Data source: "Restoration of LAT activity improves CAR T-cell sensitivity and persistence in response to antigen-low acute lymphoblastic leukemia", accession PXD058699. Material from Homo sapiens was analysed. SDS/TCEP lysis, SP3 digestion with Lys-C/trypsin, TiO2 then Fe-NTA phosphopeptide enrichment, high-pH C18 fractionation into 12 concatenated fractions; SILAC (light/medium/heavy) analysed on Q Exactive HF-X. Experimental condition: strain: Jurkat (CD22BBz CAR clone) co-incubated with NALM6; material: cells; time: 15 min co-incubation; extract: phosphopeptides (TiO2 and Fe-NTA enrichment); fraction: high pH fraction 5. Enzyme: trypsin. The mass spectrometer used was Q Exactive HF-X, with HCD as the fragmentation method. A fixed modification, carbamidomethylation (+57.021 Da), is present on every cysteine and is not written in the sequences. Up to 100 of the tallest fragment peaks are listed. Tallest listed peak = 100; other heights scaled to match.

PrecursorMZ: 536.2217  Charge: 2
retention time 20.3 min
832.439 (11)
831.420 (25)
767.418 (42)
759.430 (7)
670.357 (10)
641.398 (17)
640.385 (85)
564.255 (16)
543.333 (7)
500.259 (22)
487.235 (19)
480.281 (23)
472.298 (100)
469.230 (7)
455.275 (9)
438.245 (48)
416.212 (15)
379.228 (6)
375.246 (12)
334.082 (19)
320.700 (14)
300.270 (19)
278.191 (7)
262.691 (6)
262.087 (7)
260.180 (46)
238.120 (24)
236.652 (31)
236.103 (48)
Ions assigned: y4 (472.298) | y6 (640.385) | y2-H2O (260.180) | y4²⁺ (236.652) | precursor-H3PO4²⁺ (487.235) | b3-H3PO4 (334.082) | y6²⁺ (320.700) | y3 (375.246) | y4-NH3 (455.275) | y5 (543.333) | y2 (278.191)
Call: S[+79.9663]PS[+79.9663]PAPPPR[+6.0201] (99%)
Monoisotopic mass: 1070.4295 Da | Precursor error: -0.6 ppm | Share of listed intensity explained: 50% | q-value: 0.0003 | Measured neutral mass: 1070.429 Da | Residues the ladder does not order: S1-S3, P8-R9